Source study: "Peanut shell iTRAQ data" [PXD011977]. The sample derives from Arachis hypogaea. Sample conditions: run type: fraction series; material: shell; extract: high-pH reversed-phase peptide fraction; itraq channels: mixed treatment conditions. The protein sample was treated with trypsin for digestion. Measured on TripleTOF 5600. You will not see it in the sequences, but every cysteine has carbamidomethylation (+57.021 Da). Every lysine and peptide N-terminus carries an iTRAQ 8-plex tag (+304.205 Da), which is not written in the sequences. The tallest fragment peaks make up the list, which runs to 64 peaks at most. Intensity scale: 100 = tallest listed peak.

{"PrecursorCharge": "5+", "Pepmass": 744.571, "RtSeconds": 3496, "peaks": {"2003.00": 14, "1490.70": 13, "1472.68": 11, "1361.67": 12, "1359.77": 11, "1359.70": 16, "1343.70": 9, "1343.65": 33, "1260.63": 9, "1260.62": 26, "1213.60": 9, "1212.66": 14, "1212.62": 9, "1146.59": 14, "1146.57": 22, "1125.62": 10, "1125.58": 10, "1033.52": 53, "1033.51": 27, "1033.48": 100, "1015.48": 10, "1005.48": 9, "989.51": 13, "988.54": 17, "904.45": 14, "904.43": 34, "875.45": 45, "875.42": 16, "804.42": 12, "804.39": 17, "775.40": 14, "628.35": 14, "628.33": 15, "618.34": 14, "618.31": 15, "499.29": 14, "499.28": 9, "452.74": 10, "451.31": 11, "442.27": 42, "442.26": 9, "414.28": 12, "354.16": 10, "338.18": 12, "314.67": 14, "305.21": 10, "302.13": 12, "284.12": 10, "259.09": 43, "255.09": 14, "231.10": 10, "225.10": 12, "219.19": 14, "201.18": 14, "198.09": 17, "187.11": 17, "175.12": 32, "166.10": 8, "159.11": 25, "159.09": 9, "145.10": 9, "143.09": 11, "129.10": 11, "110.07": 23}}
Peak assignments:
175.12 y1 +R
618.31 y5
804.39 y6 +W
875.45 y7 +A
988.54 y8 +L
1125.58 y9 +H
1212.62 y10 +S
1359.70 y11 +F
2003.00 y18
1343.70 y24(2+)
442.27 b1 +H
499.29 b2 +G
628.33 b3 +E
314.67 b3(2+)
775.40 b4 +F
904.45 b5 +E
1033.48 b6 +E
1146.57 b7 +L
1260.62 b8 +N
1361.67 b9 +T
1490.70 b10 +E
1015.48 b6-H2O
1343.65 b9-H2O
1472.68 b10-H2O
414.28 a1
159.11 internal-VS-CO
187.11 internal-VS
225.10 internal-SH
259.09 internal-EE
110.07 imm. H
Likeliest peptide: HGEFEELNTEILGVSVDSVFSHLAWVQTDR
Probability: 99%
Formula: C159[13C]7H252N43[15N]O53; Calculated mass: 3717.8582 Da; Precursor neutral mass: 3717.819 Da; Residues the ladder does not order: G13-V19, V26-D29